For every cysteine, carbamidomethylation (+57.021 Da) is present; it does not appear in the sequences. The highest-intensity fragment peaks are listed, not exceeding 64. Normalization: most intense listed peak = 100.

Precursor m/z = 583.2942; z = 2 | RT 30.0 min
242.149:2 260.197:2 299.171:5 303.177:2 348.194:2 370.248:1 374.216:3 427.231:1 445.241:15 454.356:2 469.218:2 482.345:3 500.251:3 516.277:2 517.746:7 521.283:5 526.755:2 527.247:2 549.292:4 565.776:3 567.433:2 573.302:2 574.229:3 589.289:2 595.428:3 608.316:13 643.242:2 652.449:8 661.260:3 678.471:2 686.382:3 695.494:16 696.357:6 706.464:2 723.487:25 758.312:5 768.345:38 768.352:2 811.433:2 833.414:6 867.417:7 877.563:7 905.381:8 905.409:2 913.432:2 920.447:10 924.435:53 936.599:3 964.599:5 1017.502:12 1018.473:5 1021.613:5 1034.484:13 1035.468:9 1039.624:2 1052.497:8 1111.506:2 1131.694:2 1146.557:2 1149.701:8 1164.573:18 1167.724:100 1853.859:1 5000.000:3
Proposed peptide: IQGVCSFAQR
Match confidence: 0.99
Precursor error: +2.5 ppm | Matched intensity: 33% | Observed mass: 1164.574 Da | Order taken from the database: Q9-R10
Identified fragments: 242.149 (b2); 299.171 (b3); 303.177 (y2); 374.216 (y3); 517.746 (y9-18(2+)); 521.283 (y4); 526.755 (y9(2+)); 608.316 (y5); 768.345 (y6); 867.417 (y7); 924.435 (y8); 1034.484 (y9-18); 1035.468 (y9-17); 1052.497 (y9)

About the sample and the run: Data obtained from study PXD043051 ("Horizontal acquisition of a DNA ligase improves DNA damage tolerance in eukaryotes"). The sample was taken from Adineta vaga. The sample: material: whole animal soluble protein extract. The protease here was trypsin. The mass spectrometer was timsTOF Pro.